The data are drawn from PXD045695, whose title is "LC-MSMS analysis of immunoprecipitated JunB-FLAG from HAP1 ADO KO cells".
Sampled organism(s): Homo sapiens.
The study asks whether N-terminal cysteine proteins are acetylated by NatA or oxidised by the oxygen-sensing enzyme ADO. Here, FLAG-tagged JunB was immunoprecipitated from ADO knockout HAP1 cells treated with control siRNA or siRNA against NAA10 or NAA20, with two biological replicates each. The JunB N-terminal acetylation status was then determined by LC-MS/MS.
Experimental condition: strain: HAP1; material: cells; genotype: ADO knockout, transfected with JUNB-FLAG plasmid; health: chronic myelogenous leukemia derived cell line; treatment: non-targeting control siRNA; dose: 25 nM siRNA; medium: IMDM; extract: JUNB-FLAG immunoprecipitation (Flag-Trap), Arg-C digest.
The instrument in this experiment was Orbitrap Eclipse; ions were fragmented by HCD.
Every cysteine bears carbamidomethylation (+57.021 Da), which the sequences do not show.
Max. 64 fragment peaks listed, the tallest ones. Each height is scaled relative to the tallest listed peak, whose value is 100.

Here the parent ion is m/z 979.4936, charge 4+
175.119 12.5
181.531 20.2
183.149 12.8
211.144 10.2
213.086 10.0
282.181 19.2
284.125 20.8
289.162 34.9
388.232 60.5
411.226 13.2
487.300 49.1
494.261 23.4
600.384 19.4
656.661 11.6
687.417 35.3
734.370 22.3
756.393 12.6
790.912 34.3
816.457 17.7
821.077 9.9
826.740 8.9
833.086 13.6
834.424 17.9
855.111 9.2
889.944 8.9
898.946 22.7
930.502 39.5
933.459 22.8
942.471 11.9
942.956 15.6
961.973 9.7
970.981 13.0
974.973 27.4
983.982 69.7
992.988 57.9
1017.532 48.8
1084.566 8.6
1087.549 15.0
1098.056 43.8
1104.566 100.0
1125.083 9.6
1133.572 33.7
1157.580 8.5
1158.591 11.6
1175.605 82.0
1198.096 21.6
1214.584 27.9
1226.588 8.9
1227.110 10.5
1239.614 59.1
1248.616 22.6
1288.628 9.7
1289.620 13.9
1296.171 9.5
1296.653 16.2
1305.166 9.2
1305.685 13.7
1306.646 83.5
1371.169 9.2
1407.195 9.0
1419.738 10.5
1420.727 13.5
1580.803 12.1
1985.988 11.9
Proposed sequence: VETSEHFRIDGPVISESTPIAETIMASSNESLVVNR
Assignment confidence: confident, 99%
PTMs: none; Molecular formula: C167H272N46O60S; Calculated monoisotopic mass: 3913.9368 Da; Error: +2.2 ppm; Matched intensity: 78%; Source protein: Lamina-associated polypeptide 2, isoforms beta/gamma (TMPO, P42167); Residues: 262-297; Precursor neutral mass: 3913.945 Da; Stretches of unproven order: V1-D10, G11-V13, P19-I20
Labelled peaks: y1 = 175.119; int. PI-CO = 183.149; int. PI = 211.144; int. PIA = 282.181; y2 = 289.162; y3 = 388.232; int. PIAE = 411.226; y4 = 487.300; y5 = 600.384; y6 = 687.417; b13++ = 734.370; b14++ = 790.912; y7 = 816.457; b15++ = 834.424; b16-H2O++ = 889.944; b16++ = 898.946; y8 = 930.502; b17-H2O++ = 933.459; b17++ = 942.471; b18-H2O++ = 983.982; b18++ = 992.988; y9 = 1017.532; y10-NH3 = 1087.549; b20++ = 1098.056; y10 = 1104.566; b21++ = 1133.572; y11 = 1175.605; b22++ = 1198.096; b10 = 1214.584; b23-H2O++ = 1239.614; b23++ = 1248.616; y12-H2O = 1288.628; y12-NH3 = 1289.620; b24-NH3++ = 1296.653; b24++ = 1305.166; y12 = 1306.646; y13 = 1419.738; b14 = 1580.803